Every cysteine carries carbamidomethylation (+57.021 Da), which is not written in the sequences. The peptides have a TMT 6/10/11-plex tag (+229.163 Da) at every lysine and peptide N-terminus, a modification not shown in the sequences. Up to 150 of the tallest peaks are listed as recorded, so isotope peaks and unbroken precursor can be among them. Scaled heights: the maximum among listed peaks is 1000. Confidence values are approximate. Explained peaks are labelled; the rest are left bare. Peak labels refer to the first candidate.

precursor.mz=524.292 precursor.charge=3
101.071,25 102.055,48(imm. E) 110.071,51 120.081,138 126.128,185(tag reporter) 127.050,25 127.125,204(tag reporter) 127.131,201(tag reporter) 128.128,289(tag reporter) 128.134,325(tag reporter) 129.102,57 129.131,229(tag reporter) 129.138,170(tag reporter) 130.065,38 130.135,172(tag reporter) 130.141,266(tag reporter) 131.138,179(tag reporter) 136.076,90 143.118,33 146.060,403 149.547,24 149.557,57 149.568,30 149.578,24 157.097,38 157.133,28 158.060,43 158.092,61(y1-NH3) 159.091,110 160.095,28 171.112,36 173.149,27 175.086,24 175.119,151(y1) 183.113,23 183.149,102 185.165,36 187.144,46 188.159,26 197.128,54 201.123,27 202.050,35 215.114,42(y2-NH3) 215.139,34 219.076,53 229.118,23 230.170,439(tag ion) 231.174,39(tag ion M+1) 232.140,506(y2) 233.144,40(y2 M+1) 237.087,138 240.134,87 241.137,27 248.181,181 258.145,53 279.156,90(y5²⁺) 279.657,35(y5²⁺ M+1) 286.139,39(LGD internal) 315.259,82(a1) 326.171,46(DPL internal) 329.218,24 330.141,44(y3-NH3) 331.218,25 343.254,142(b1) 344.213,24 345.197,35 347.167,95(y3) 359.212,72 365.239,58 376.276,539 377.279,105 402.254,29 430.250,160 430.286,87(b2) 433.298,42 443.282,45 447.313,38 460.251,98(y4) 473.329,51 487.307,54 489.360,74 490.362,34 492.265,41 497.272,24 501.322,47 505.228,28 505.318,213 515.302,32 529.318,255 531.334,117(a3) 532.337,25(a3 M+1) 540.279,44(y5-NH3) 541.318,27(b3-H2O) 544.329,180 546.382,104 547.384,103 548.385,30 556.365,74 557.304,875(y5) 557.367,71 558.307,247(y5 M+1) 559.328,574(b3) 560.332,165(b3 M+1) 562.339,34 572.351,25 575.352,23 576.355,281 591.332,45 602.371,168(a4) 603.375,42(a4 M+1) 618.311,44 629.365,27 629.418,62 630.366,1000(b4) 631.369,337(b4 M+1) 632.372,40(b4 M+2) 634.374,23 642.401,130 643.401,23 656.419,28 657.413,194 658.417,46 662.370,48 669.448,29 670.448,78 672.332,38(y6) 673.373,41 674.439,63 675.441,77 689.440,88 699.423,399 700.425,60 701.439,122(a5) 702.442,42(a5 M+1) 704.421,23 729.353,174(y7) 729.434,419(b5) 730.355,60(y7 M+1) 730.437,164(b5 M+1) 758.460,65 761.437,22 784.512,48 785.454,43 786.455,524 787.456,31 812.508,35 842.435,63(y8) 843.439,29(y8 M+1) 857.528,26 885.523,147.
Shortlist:
1. LSEAVLGDPLDGR	confident, 99%
Chemical formula: C65[13C]4H116N17[15N]O23 | Calculated monoisotopic mass: 1569.8565 Da | Bond coverage: 12 of 12

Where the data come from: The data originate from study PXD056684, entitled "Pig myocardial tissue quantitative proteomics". The sample was taken from Sus scrofa domesticus. Conditions of this sample: strain: Large White; material: myocardial tissue. Cleaved with trypsin. Measured on Orbitrap Fusion (HCD).